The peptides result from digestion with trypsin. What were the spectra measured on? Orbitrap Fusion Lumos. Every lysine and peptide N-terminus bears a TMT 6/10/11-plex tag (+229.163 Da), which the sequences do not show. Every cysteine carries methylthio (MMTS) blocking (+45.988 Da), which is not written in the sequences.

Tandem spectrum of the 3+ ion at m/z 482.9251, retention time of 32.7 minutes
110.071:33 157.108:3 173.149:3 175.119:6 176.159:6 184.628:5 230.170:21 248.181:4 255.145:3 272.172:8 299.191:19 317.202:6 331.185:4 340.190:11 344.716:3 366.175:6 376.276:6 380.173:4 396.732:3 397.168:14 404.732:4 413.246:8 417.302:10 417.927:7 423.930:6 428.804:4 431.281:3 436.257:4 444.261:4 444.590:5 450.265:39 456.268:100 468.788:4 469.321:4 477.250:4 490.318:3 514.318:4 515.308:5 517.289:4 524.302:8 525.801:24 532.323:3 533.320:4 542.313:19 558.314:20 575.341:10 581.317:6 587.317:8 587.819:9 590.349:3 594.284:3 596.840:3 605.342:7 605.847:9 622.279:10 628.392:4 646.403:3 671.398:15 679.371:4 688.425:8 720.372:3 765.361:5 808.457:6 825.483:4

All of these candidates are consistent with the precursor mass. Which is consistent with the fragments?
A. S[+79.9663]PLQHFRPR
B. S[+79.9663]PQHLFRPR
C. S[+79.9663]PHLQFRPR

Option B, S[+79.9663]PQHLFRPR.

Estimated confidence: secure, 99%
Matched peaks:
y1 +R: 175.12
y2 +P: 272.17
y4 +FR: 575.34
y5 +L: 688.43
y5(2+): 344.72
y6 +H: 825.48
y6(2+): 413.25
y8(2+) +PQ: 525.80
b1 +S[+79.9663]: 397.17
b3 +PQ: 622.28
b4(2+) +H: 380.17
y1-H2O: 157.11
y2-NH3: 255.15
y4-NH3: 558.31
y5-NH3: 671.40
y6-NH3: 808.46
y6-NH3(2+): 404.73
y8-NH3(2+): 517.29
b3-H3PO4: 524.30
b4-H3PO4(2+): 331.19
a3: 594.28
precursor-H3PO4(3+): 450.27
precursor-NH3(3+): 477.25
immonium H: 110.07
cleaved tag: 230.17